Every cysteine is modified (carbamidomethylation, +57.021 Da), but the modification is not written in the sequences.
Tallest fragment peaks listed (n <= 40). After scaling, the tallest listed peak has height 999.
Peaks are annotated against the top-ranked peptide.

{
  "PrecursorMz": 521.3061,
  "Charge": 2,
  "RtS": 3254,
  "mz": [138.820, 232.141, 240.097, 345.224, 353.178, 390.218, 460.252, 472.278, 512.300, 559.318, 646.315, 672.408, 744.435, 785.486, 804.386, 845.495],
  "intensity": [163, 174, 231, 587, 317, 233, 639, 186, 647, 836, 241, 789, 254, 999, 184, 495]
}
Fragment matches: [(232.141, "y2"), (345.224, "y3"), (460.252, "y4"), (559.318, "y5"), (672.408, "y6"), (785.486, "y7"), (240.097, "b2-NH3"), (353.178, "b3-NH3"), (512.300, "parent-H2O++")]
Putative peptide: QQLLVDIGR (very strong, 99%)
PTMs: none
Theoretical neutral mass: 1040.5978 Da
Precursor mass error: -0.2 ppm
Cleavages seen: 6 of 8
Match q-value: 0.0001
Species: Rattus norvegicus
Observed mass: 1040.598 Da
Residues whose order the peaks leave open: G8-R9

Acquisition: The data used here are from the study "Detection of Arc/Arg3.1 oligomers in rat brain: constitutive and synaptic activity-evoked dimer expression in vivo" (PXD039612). The material is from Rattus norvegicus. The protease used was trypsin. The instrument in this experiment was Orbitrap Exploris 480; ions were fragmented by HCD.